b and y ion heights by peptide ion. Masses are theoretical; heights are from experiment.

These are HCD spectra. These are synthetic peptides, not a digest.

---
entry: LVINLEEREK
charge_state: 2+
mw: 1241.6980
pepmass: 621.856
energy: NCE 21
mz: [147.113, 213.160, 326.244, 432.257, 440.287, 459.238, 515.780, 561.299, 565.314, 682.413, 690.342, 803.426, 811.456, 917.469, 1030.553, 1096.600]
h: [18, 32, 4, 14, 5, 3, 100, 13, 18, 4, 17, 7, 5, 29, 34, 11]
annotation: ["y(1)", "b(2)", "b(3)", "y(3)", "b(4)", "y(7) 2+", "y(8) 2+", "y(4)", "y(9) 2+", "b(6)", "y(5)", "y(6)", "b(7)", "y(7)", "y(8)", "b(9)"]

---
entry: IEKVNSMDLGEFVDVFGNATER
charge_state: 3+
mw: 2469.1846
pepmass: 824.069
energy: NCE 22
mz: [175.119, 243.134, 304.162, 405.209, 447.227, 476.246, 554.275, 590.289, 608.798, 627.809, 647.311, 682.332, 731.866, 777.383, 789.379, 794.379, 802.413, 838.914, 893.448, 912.448, 917.440, 940.959, 1008.474, 1030.524, 1107.543, 1216.588, 1254.611, 1363.656]
h: [5, 12, 9, 22, 6, 9, 13, 20, 24, 8, 89, 41, 28, 9, 42, 100, 12, 32, 20, 23, 12, 9, 60, 16, 24, 25, 9, 10]
annotation: ["y(1)", "b(2)", "y(2)", "y(3)", "y(8) 2+", "y(4)", "y(10) 2+", "y(5)", "b(11) 2+", "y(11) 2+", "y(6)", "b(12) 2+", "b(13) 2+", "y(14) 2+", "b(14) 2+", "y(7)", "b(7)", "b(15) 2+", "y(8)", "b(16) 2+", "b(8)", "b(17) 2+", "y(9)", "b(9)", "y(10)", "b(11)", "y(11)", "b(12)"]

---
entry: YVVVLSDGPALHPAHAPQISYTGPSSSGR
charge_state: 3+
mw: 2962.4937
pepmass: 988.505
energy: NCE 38
mz: [136.073, 175.119, 232.140, 263.139, 319.172, 362.207, 406.204, 461.276, 493.237, 590.289, 626.340, 647.311, 668.828, 704.347, 748.358, 772.876, 808.395, 856.921, 911.422, 925.451, 981.993, 998.454, 1066.038, 1094.548, 1111.538, 1152.062, 1187.613, 1195.578, 1239.596, 1252.120, 1301.654, 1336.649, 1407.686, 1544.745, 1615.782, 1712.835]
h: [40, 4, 1, 100, 2, 43, 2, 6, 1, 6, 2, 9, 1, 1, 7, 1, 1, 2, 5, 2, 1, 11, 1, 3, 5, 1, 1, 2, 2, 1, 1, 26, 9, 5, 2, 15]
annotation: ["Y immonium", "y(1)", "y(2)", "b(2)", "y(3)", "b(3)", "y(4)", "b(4)", "y(5)", "y(6)", "b(12) 2+", "y(7)", "y(13) 2+", "y(14) 2+", "y(8)", "y(15) 2+", "y(16) 2+", "y(17) 2+", "y(9)", "y(18) 2+", "y(19) 2+", "y(10)", "y(21) 2+", "y(22) 2+", "y(11)", "y(23) 2+", "b(23) 2+", "y(24) 2+", "y(12)", "y(25) 2+", "y(26) 2+", "y(13)", "y(14)", "y(15)", "y(16)", "y(17)"]

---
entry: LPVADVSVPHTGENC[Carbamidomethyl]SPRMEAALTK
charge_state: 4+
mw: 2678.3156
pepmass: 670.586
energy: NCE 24
mz: [147.113, 211.144, 248.160, 310.213, 381.250, 496.277, 508.282, 508.781, 558.806, 595.345, 601.282, 632.313, 633.633, 651.838, 689.334, 695.667, 728.689, 767.032, 773.700, 790.711, 811.395, 823.734, 832.890, 845.077, 856.084, 901.420, 949.946, 1042.996]
h: [8, 38, 5, 16, 13, 9, 8, 9, 5, 4, 4, 3, 53, 4, 4, 12, 25, 44, 5, 100, 9, 86, 28, 5, 37, 10, 56, 4]
annotation: ["y(1)", "b(2)", "y(2)", "b(3)", "b(4)", "b(5)", "b(10) 2+", "y(9) 2+", "b(11) 2+", "b(6)", "y(16) 3+", "y(11) 2+", "y(17) 3+", "b(13) 2+", "y(12) 2+", "y(19) 3+", "y(20) 3+", "y(21) 3+", "b(22) 3+", "y(22) 3+", "b(23) 3+", "y(23) 3+", "y(15) 2+", "b(24) 3+", "y(24) 3+", "y(16) 2+", "y(17) 2+", "y(19) 2+"]

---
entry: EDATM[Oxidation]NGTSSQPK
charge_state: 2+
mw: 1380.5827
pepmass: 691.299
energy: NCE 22
mz: [147.113, 244.166, 245.077, 372.224, 417.162, 459.256, 483.221, 533.745, 546.288, 569.264, 647.336, 704.357, 818.400, 965.436, 1066.483, 1138.432]
h: [7, 100, 10, 9, 8, 13, 13, 22, 42, 31, 14, 42, 51, 32, 24, 24]
annotation: ["y(1)", "y(2)", "b(2)", "y(3)", "b(4)", "y(4)", "y(9) 2+", "y(10) 2+", "y(5)", "y(11) 2+", "y(6)", "y(7)", "y(8)", "y(9)", "y(10)", "b(11)"]

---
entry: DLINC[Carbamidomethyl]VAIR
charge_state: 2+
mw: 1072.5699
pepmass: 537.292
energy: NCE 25
mz: [175.119, 229.118, 288.203, 342.202, 359.240, 366.695, 423.237, 456.245, 458.309, 618.339, 715.344, 732.382, 845.466]
h: [20, 41, 8, 15, 14, 3, 20, 3, 9, 25, 5, 100, 33]
annotation: ["y(1)", "b(2)", "y(2)", "b(3)", "y(3)", "y(6) 2+", "y(7) 2+", "b(4)", "y(4)", "y(5)", "b(6)", "y(6)", "y(7)"]

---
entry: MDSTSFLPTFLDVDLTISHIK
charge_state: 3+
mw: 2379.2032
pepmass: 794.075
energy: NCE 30
mz: [147.113, 247.075, 260.197, 334.107, 397.256, 406.255, 435.154, 463.769, 484.288, 513.303, 522.186, 570.817, 597.372, 627.359, 669.255, 698.420, 700.893, 751.417, 782.339, 799.943, 811.504, 856.485, 926.531, 930.019, 973.535, 980.439, 1025.599, 1140.626, 1253.710, 1400.778, 1501.826, 1598.879]
h: [8, 49, 7, 16, 13, 2, 2, 1, 31, 2, 1, 2, 15, 3, 3, 32, 8, 2, 8, 100, 22, 28, 47, 2, 4, 2, 25, 50, 24, 15, 5, 28]
annotation: ["y(1)", "b(2)", "y(2)", "b(3)", "y(3)", "y(7) 2+", "b(4)", "y(8) 2+", "y(4)", "y(9) 2+", "b(5)", "y(10) 2+", "y(5)", "y(11) 2+", "b(6)", "y(6)", "y(12) 2+", "y(13) 2+", "b(7)", "y(14) 2+", "y(7)", "y(15) 2+", "y(8)", "y(16) 2+", "y(17) 2+", "b(9)", "y(9)", "y(10)", "y(11)", "y(12)", "y(13)", "y(14)"]

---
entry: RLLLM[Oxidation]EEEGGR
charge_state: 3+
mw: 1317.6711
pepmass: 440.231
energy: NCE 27
mz: [175.119, 192.142, 209.606, 232.140, 248.684, 270.192, 289.162, 322.202, 338.648, 383.277, 386.723, 412.166, 418.204, 451.244, 468.708, 496.361, 547.247, 643.396, 676.290, 772.439, 823.325, 901.481]
h: [4, 1, 1, 3, 2, 4, 36, 13, 1, 34, 3, 4, 62, 1, 1, 100, 29, 23, 38, 16, 3, 4]
annotation: ["y(1)", "b(3) 2+", "y(4) 2+", "y(2)", "b(4) 2+", "b(2)", "y(3)", "b(5) 2+", "y(6) 2+", "b(3)", "b(6) 2+", "y(7) 2+", "y(4)", "b(7) 2+", "y(8) 2+", "b(4)", "y(5)", "b(5)", "y(6)", "b(6)", "y(7)", "b(7)"]

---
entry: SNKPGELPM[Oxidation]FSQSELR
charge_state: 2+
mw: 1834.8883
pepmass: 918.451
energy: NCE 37
mz: [175.119, 202.082, 288.203, 330.177, 412.219, 417.246, 427.230, 504.278, 555.766, 559.271, 612.308, 613.294, 632.336, 719.368, 726.378, 753.867, 817.914, 866.437, 1013.472, 1110.525, 1223.609, 1409.673, 1506.726]
h: [64, 28, 79, 16, 21, 12, 18, 19, 23, 8, 8, 13, 21, 37, 17, 7, 12, 54, 8, 100, 24, 16, 43]
annotation: ["y(1)", "b(2)", "y(2)", "b(3)", "b(8) 2+", "y(3)", "b(4)", "y(4)", "y(9) 2+", "b(10) 2+", "y(10) 2+", "b(6)", "y(5)", "y(6)", "b(7)", "y(13) 2+", "y(14) 2+", "y(7)", "y(8)", "y(9)", "y(10)", "y(12)", "y(13)"]

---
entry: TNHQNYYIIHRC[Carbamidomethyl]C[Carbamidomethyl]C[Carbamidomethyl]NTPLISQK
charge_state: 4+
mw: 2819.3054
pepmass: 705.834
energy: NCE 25
mz: [147.113, 216.098, 343.216, 461.196, 517.738, 574.280, 640.940, 678.954, 685.424, 688.338, 712.637, 780.706, 782.682, 820.377, 823.393, 837.387, 849.388, 869.079, 893.929, 921.385, 950.471, 1032.003, 1068.451, 1147.553]
h: [22, 29, 35, 19, 35, 18, 22, 45, 96, 21, 100, 18, 29, 24, 36, 94, 18, 54, 100, 28, 68, 18, 20, 17]
annotation: ["y(1)", "b(2)", "y(6) 2+", "b(7) 2+", "b(8) 2+", "b(9) 2+", "b(14) 3+", "b(15) 3+", "y(6)", "y(16) 3+", "b(16) 3+", "y(18) 3+", "b(18) 3+", "b(19) 3+", "y(19) 3+", "y(13) 2+", "b(20) 3+", "y(20) 3+", "y(14) 2+", "b(7)", "y(15) 2+", "y(16) 2+", "b(16) 2+", "b(9)"]

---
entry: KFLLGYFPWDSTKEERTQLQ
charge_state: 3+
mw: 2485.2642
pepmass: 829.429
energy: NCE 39
mz: [147.076, 260.160, 276.171, 389.255, 502.339, 645.368, 722.424, 774.410, 809.397, 869.492, 1031.548, 1132.596, 1219.628, 1334.655, 1617.787]
h: [100, 17, 12, 15, 6, 10, 13, 15, 14, 7, 12, 9, 20, 15, 6]
annotation: ["y(1)", "y(2)", "b(2)", "b(3)", "b(4)", "y(5)", "b(6)", "y(6)", "y(13) 2+", "b(7)", "y(8)", "y(9)", "y(10)", "y(11)", "y(13)"]

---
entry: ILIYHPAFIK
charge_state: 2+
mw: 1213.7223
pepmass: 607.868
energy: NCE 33
mz: [147.113, 227.175, 260.197, 340.259, 356.711, 407.265, 438.242, 478.302, 494.784, 503.323, 551.326, 575.355, 640.382, 712.414, 808.472, 875.477, 955.540, 988.561, 1068.624, 1101.646]
h: [21, 89, 10, 14, 15, 7, 13, 9, 22, 2, 20, 100, 10, 33, 4, 48, 12, 48, 3, 10]
annotation: ["y(1)", "b(2)", "y(2)", "b(3)", "y(6) 2+", "y(3)", "y(7) 2+", "y(4)", "y(8) 2+", "b(4)", "y(9) 2+", "y(5)", "b(5)", "y(6)", "b(7)", "y(7)", "b(8)", "y(8)", "b(9)", "y(9)"]

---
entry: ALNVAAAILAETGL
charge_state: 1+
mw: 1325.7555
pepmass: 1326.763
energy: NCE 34
mz: [132.102, 185.128, 189.123, 290.171, 299.171, 398.240, 419.214, 469.277, 490.251, 540.314, 603.335, 611.351, 724.435, 837.519, 908.556, 1037.599]
h: [1, 23, 3, 5, 51, 63, 1, 41, 1, 70, 1, 100, 38, 8, 2, 1]
annotation: ["y(1)", "b(2)", "y(2)", "y(3)", "b(3)", "b(4)", "y(4)", "b(5)", "y(5)", "b(6)", "y(6)", "b(7)", "b(8)", "b(9)", "b(10)", "b(11)"]